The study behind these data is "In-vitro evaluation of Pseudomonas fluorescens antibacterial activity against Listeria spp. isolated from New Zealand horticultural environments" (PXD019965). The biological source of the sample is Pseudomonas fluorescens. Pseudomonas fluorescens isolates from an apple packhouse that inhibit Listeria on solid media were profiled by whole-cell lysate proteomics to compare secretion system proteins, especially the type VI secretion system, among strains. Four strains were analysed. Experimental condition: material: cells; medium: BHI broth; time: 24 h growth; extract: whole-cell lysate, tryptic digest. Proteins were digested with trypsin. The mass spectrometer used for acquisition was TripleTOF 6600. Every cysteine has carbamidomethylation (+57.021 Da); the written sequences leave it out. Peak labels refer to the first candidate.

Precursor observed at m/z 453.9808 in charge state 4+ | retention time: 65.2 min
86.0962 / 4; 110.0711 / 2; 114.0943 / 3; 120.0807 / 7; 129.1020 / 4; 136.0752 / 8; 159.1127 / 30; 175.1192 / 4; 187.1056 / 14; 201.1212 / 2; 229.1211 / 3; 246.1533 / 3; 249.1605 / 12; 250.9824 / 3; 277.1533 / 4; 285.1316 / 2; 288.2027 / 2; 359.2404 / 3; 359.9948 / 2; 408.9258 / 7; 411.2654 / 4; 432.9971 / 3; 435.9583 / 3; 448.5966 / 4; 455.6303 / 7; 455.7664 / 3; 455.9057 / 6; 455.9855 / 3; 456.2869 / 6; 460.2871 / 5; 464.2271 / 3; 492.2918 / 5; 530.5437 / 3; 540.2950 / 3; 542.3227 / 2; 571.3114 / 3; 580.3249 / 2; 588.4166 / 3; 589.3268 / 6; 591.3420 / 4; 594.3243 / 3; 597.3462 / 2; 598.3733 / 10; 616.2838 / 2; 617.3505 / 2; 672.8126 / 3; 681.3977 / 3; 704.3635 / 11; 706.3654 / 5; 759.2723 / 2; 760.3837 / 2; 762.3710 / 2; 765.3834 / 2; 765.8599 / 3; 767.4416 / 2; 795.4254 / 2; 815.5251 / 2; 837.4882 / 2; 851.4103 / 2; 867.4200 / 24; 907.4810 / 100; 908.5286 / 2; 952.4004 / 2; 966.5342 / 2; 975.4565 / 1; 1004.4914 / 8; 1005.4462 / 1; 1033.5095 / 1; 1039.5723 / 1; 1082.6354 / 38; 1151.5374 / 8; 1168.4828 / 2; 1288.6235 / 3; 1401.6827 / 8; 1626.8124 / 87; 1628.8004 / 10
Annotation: y1 = 175.1192, y4 = 460.2871, y5 = 589.3268, y6 = 704.3635, y7 = 867.4200, y8 = 1004.4914, y9 = 1151.5374, y10 = 1288.6235, y11 = 1401.6827, y12^2 = 765.3834, y13 = 1626.8124, b2 = 187.1056, y5-H2O = 571.3114, a2 = 159.1127, PQLHFH internal = 760.3837, imm(L/I) = 86.0962, imm(H) = 110.0711, imm(F) = 120.0807, imm(Y) = 136.0752
Top candidate: SVPQLHFHYDESVVR
ID confidence: 99%
Other possibilities: none
Modifications: none
Monoisotopic mass: 1811.8955 Da
Error: -0.8 ppm
Bond coverage: 11 of 14
Protein: Ribosome-binding factor A (rbfA, Q3KI83)
Protein positions: 90-104
Taxon: Pseudomonas fluorescens
Observed mass: 1811.894 Da
Residues whose order the peaks leave open: S1-V2, S12-V14